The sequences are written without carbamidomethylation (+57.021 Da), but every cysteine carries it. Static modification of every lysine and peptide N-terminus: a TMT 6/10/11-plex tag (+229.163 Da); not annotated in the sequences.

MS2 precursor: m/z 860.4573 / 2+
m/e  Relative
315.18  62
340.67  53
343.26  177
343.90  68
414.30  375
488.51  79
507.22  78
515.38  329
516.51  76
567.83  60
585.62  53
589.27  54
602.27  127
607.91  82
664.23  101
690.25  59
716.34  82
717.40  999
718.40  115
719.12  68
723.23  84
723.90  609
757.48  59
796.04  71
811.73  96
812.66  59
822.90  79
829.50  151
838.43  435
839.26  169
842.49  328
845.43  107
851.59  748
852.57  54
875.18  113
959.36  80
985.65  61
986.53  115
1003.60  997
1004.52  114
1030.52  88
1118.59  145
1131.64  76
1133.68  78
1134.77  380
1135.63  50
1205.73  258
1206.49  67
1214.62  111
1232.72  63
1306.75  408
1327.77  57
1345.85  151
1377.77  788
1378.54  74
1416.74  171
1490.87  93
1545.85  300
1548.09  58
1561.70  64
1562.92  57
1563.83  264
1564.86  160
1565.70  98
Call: IATSDQNATTLAER
Probability: 0.99
Alternative assignments: none close
Molecular formula: C68[13C]4H123N20[15N]O27; Precursor mass error: -0.1 ppm; Matched intensity: 61%; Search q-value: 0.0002; Species: Paratrimastix pyriformis; Order not shown by the fragments: N7-A8
Assignments:
315.18 a1
343.26 b1
414.30 b2
488.51 y4
515.38 b3
516.51 b3 iso1
589.27 y5
602.27 b4
717.40 b5
718.40 b5 iso1
845.43 b6
851.59 precursor-H2O^2
985.65 y9-H2O
986.53 y9-NH3
1003.60 y9
1004.52 y9 iso1
1030.52 b8
1118.59 y10
1131.64 b9
1205.73 y11
1214.62 b10-H2O
1232.72 b10
1306.75 y12
1327.77 b11-H2O
1345.85 b11
1377.77 y13
1416.74 b12
1545.85 b13

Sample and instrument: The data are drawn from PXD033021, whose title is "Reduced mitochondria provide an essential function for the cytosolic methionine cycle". The sample under study is from Paratrimastix pyriformis. Sample conditions: material: cells; tmt channels: differential centrifugation subcellular fractions (LOPIT). Proteins were subjected to digestion with trypsin. The measurements used Orbitrap Fusion as the mass spectrometer and CID for fragmentation. MS2 resolution: low (0.5 m/z tolerance).